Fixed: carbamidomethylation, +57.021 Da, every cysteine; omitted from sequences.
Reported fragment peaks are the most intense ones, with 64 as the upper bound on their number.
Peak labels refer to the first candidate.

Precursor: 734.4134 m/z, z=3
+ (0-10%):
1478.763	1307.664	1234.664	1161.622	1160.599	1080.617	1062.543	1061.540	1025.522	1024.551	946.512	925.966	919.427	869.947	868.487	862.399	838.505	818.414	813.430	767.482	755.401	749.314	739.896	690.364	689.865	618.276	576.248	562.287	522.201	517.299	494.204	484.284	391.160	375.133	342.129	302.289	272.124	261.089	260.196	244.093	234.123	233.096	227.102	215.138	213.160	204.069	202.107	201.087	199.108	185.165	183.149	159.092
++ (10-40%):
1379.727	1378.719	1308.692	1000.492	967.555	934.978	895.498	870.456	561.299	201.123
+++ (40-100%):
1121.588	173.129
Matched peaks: 260.196 y2 +IK, 895.498 y7, 1024.551 y8 +E, 1121.588 y9 +P, 561.299 y9++, 1234.664 y10 +I, 213.160 b2 +VL, 767.482 b8, 838.505 b9 +A, 967.555 b10 +E, 484.284 b10++, 185.165 a2, 272.124 internal AAE, 342.129 internal PED, 618.276 internal PEDLY, 749.314 internal PEDLYM
Ranking: {"VLKANGLAAEIPEDLYMLIK": 0.90}
Mods: none; Monoisotopic mass: 2200.2177 Da; Precursor error: +0.3 ppm; Share of listed intensity explained: 28%; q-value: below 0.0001; Measured neutral mass: 2200.218 Da; Order not fixed by the main ion series: V1-L2, K3-A8, D14-L18, I19-K20

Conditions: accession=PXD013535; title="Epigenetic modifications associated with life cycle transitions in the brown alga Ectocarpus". The specimen is from Ectocarpus siliculosus. The study surveys histone post-translational modifications in the brown alga Ectocarpus by mass spectrometry of gel-purified histones. It combines this census with ChIP-seq and RNA-seq of sporophyte and gametophyte generations to relate histone marks to generation-biased gene expression. The deposited runs are identification runs. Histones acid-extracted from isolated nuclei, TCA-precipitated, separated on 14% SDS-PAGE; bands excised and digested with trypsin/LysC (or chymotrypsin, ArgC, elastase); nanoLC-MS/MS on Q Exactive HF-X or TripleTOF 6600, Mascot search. The sample: strain: Ec32; material: histones from isolated nuclei; extract: acid-extracted histones, SDS-PAGE gel band, protease digest. The proteins underwent trypsin digestion. Spectra were recorded on Q Exactive HF-X using HCD fragmentation.